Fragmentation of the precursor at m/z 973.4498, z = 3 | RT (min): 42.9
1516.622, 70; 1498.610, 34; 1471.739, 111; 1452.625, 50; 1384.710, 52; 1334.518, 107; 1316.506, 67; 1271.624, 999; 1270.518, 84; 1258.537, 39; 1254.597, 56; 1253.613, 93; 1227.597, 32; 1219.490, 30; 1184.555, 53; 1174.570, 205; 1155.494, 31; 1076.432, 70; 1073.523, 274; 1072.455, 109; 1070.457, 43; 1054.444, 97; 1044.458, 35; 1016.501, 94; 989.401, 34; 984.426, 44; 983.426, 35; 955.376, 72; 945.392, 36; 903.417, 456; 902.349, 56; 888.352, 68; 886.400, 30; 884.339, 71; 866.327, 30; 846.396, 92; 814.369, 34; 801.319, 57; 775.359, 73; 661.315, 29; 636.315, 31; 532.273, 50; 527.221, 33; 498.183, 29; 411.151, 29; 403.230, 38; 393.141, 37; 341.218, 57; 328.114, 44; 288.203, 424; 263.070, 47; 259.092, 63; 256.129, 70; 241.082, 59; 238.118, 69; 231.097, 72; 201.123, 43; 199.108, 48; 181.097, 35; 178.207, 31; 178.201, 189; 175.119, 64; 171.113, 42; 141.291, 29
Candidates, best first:
1) EESTSGSSHAVM(+15.99)DISLPTGIGANEEDLR [0.99]
Modifications: oxidation on M12
Formula: C118H192N34O50S
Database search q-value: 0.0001
Protein match: Complement C5 (C5, P06684)
Position in protein: 1417-1444
Species: Mus musculus
Residues the ladder does not order: S3-H9, A10-V11
Fragment assignments: 171.113 (AV internal) | 175.119 (y1) | 181.097 (PT-H2O internal) | 199.108 (PT internal) | 201.123 (IS internal) | 231.097 (a2) | 238.118 (PTG-H2O internal) | 241.082 (b2-H2O) | 256.129 (PTG internal) | 259.092 (b2) | 263.070 (M(+15.99)D internal) | 288.203 (y2) | 328.114 (b3-H2O) | 403.230 (y3) | 532.273 (y4) | 636.315 (y12^2+) | 661.315 (y5) | 775.359 (y6) | 846.396 (y7) | 884.339 (b9-H2O) | 902.349 (b9) | 903.417 (y8) | 955.376 (b10-H2O) | 1016.501 (y9) | 1044.458 (a11) | 1054.444 (b11-H2O) | 1072.455 (b11) | 1073.523 (y10) | 1155.494 (b12-CH4SO) | 1174.570 (y11) | 1184.555 (y23-NH3^2+) | 1219.490 (b12) | 1253.613 (y12-H2O) | 1254.597 (y12-NH3) | 1270.518 (b13-CH4SO) | 1271.624 (y12) | 1316.506 (b13-H2O) | 1334.518 (b13) | 1384.710 (y13) | 1471.739 (y14) | 1516.622 (b15-H2O)

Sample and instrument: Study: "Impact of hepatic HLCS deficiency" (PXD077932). The sample under study is from Mus musculus. Recorded for this sample: run type: fraction series; material: liver; genotype: Hlcs floxed; time: 24 h fasted; tmt mix: eGFP-injected control and iCre-injected Hlcs liver knockout; fraction: 2. Enzyme used for proteolysis: trypsin. Precursors were fragmented using HCD; instrument: Orbitrap Fusion Lumos.